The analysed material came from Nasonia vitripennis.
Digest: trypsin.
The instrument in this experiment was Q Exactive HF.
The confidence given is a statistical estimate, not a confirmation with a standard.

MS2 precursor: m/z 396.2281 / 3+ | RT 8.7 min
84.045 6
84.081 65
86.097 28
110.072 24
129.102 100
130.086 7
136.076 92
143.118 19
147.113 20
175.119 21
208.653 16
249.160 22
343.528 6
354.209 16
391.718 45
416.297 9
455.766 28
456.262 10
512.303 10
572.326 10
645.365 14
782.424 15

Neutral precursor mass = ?
First m/z − 1.00728, then × 3: 1185.662 Da.

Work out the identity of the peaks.
y1+ at 175.119, y3+ at 416.297, y3++ at 208.653, y5+ at 645.365, y6+ at 782.424, y6++ at 391.718, y7++ at 455.766, y8++ at 512.303, a2+ at 249.160, Imm-K-NH3 at 84.081, Imm-L/I at 86.097, Imm-H at 110.072, Imm-Y at 136.076

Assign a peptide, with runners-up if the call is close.
YLKHNDLKR
Certainty: high

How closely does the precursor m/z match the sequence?
Calculated m/z: 396.2279; error: +0.5 ppm.

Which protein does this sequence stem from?
Uncharacterized protein (A0A7M7H8W7), residues 407 to 415.

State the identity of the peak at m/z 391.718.
The ion observed at m/z 391.718 is y6++. It represents the last 6 residues (HNDLKR), charge 2+.